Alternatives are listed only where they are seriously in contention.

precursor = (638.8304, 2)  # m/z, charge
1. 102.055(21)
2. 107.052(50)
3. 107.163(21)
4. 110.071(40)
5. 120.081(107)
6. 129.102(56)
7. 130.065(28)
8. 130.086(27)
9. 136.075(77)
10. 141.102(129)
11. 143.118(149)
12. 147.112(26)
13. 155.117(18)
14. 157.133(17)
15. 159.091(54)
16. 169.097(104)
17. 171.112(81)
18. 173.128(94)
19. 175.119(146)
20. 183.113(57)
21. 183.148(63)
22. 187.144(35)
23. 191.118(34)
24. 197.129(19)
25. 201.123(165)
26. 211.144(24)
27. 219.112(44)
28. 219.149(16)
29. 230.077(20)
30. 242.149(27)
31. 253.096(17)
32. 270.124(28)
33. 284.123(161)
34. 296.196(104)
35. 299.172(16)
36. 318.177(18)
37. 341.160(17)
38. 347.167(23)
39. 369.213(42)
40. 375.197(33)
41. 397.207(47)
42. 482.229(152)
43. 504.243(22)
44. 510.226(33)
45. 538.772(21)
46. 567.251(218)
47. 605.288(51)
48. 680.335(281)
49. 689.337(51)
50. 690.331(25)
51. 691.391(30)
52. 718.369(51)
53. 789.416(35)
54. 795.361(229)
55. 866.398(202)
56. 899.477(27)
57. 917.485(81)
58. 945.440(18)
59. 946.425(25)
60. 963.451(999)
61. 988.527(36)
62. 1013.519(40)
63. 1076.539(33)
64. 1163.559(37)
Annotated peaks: 102.055 immonium E; 120.081 immonium F; 159.091 immonium W; 175.119 y1; 270.124 b2-H2O; 341.160 b3-H2O; 567.251 b5-H2O; 691.391 y6; 899.477 y8-H2O; 917.485 y8; 988.527 y9
First choice: WTAPEAALFNR with an M+1 precursor (confidence 0.65); or something else (confidence 0.35)
Observed mass: 1275.646 Da (M+1 peak)

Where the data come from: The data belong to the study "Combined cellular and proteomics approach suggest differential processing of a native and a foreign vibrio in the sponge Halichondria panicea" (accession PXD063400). Experimental condition: organism: Halichondria panicea; material: dissociated sponge cells. Proteolysis: trypsin. The fragmentation method was HCD, and the measurements were made on Q Exactive Plus.